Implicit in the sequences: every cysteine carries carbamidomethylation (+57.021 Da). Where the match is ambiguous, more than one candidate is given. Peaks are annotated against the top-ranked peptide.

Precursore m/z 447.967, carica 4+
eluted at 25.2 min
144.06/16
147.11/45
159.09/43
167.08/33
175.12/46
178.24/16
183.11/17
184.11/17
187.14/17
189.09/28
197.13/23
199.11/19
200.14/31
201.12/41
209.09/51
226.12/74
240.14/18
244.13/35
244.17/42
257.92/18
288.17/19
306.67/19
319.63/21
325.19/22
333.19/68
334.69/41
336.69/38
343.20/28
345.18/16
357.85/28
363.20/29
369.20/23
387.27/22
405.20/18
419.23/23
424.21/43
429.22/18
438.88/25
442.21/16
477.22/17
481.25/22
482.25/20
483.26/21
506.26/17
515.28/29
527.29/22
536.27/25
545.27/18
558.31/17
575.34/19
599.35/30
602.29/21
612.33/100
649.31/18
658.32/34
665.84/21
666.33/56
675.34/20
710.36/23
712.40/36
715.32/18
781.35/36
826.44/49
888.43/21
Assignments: y1 (147.11), y2 (333.19), y4 (575.34), y4^2+ (288.17), y5^2+ (336.69), y8^2+ (545.27), y9^2+ (602.29), b2 (244.13), b3 (343.20), y4-NH3 (558.31), y11-NH3^2+ (715.32), b2-H2O (226.12), b3-H2O (325.19), imm W (159.09)
Possible sequences:
1. DKVQDNHLS(+79.97)PNKWK: 0.99
Molecular formula: C75H118N23O26P; Monoisotopic mass: 1787.8356 Da; Protein's organism: Mus musculus; Order not fixed by the main ion series: D1-K2, Q4-D5, H7-S9, N11-K12

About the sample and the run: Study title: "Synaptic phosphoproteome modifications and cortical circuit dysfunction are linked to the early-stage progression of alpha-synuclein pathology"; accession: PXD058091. Species sampled: Mus musculus. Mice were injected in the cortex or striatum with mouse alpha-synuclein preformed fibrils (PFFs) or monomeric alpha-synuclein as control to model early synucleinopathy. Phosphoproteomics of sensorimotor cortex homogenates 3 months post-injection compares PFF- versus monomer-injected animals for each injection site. Conditions of this sample: strain: C57; material: sensorimotor cortex homogenate; treatment: monomeric alpha-synuclein (control); time: 3 months post-injection; extract: phosphopeptide enrichment (PolyMAC). Enzyme: trypsin. Spectra were acquired by HCD fragmentation; the instrument was Orbitrap Fusion Lumos.